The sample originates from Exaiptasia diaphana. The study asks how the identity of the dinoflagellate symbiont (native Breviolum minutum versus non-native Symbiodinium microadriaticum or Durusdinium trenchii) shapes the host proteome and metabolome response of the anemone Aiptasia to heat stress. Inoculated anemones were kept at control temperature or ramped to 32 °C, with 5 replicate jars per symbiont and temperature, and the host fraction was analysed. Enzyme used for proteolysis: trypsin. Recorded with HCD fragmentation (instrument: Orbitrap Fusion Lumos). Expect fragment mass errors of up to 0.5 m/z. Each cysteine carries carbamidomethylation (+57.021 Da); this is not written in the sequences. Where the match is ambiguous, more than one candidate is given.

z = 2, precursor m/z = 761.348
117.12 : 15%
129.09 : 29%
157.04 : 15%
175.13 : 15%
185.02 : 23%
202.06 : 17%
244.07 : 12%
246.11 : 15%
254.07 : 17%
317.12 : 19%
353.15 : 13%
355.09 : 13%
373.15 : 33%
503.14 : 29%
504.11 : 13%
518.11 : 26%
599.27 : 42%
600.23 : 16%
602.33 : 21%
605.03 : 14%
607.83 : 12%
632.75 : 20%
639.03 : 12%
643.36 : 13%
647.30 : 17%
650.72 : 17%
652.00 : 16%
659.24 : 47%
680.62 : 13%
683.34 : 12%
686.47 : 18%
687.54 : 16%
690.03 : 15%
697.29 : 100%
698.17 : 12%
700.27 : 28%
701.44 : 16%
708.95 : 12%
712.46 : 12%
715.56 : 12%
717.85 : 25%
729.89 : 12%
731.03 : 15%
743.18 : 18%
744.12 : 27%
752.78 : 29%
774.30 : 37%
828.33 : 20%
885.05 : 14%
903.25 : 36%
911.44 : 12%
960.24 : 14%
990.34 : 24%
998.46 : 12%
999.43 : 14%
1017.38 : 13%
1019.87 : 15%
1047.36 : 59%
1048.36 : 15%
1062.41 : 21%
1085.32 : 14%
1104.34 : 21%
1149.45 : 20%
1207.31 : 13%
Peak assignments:
- y5, 599.27
- y3 or b4, 373.15
- y6, 700.27
- y13++, 717.85
- b2, 185.02
- y9, 1062.41
- y7, 828.33
- y10 or b11, 1149.45
- b3-H2O, 254.07
- y5 M+1, 600.23
- y6 M+1, 701.44
- a2 or y1-H2O, 157.04
- y1, 175.13
- b4-H2O, 355.09
- a3, 244.07
Candidate peptides: {"SPSTSSM(ox)QTPEPTR": "99%"}
Molecular formula: C60H100N18O26S | Calculated mass: 1520.6777 Da | Bonds covered: 7 of 13 | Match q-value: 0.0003 | From protein: Lamin (A0A913XHC1) | Residues the ladder does not order: S3-S5, S6-M7, P10-T13